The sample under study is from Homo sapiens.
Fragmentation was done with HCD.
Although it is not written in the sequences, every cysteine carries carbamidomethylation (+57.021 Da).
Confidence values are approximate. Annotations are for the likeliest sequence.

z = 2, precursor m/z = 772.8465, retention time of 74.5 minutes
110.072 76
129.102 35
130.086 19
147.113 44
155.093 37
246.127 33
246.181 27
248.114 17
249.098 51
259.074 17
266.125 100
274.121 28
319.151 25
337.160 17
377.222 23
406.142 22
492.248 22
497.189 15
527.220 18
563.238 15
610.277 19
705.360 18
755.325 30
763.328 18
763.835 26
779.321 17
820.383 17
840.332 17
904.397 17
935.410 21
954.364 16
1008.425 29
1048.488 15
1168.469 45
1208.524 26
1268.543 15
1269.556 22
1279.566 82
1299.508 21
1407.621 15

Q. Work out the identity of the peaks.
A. 147.113 is y1 +K | 246.181 is y2 +V | 377.222 is y3 +M | 492.248 is y4 +D | 705.360 is y6 +NV | 820.383 is y7 +D | 935.410 is y8 +D | 1048.488 is y9 +I | 1208.524 is y10 +C | 1279.566 is y11 +A | 1407.621 is y12 +Q | 266.125 is b2 +HQ | 337.160 is b3 +A | 497.189 is b4 +C | 610.277 is b5 +I | 840.332 is b7 +DD | 954.364 is b8 +N | 527.220 is b9^2+ +V | 1168.469 is b10 +D | 1299.508 is b11 +M | 129.102 is y1-H2O | 130.086 is y1-NH3 | 248.114 is b2-H2O | 249.098 is b2-NH3 | 319.151 is b3-H2O | 763.835 is prec-H2O^2+ | 246.127 is internal CI-CO | 274.121 is internal CI | 110.072 is imm H

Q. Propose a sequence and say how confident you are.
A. HQACIDDNVDMVK (very high)

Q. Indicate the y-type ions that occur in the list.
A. y1, y2, y3, y4, y6, y7, y8, y9, y10, y11 and y12.

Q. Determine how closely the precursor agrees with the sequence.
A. Theoretical m/z = 772.8452, thus error = +1.6 ppm.